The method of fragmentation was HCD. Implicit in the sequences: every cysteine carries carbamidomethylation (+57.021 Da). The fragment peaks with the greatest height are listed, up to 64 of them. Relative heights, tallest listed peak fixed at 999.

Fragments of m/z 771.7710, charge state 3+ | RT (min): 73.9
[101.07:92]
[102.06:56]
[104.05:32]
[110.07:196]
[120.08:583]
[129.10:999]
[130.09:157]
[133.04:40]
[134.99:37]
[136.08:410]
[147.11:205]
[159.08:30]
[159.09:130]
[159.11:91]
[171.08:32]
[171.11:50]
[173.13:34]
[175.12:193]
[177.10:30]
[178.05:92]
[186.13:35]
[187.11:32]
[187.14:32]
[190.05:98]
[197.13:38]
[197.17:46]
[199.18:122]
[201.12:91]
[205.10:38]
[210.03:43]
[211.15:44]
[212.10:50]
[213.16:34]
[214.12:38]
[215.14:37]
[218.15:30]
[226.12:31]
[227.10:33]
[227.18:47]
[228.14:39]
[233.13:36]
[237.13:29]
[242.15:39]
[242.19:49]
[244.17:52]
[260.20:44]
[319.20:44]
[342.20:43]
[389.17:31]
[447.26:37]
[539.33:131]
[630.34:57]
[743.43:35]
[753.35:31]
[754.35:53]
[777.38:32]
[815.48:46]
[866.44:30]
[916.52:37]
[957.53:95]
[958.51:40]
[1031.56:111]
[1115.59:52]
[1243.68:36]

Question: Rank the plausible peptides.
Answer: KISDSVLVDIKDTEPLIQTAK - 99%

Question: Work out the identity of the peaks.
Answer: 129.10 [y1-H2O+]; 147.11 [y1+]; 130.09 [y1-NH3+]; 957.53 [b9+]; 101.07 [Q immonium]; 201.12 [y2-NH3+]; 630.34 [b6+]; 102.06 [E immonium]; 1115.59 [y10+]; 242.19 [b2+]; 319.20 [y3+]; 447.26 [y4+]; 1243.68 [y11+]; 743.43 [b7+]; 218.15 [y2+]

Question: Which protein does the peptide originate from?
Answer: T-complex protein 1 subunit epsilon (CCT5, P48643), residues 150 to 170.

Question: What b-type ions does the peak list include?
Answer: b2, b6, b7 and b9.

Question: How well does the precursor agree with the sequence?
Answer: +3.1 ppm, based on a calculated m/z of 771.7686.

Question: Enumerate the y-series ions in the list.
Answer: y1, y2, y3, y4, y10 and y11.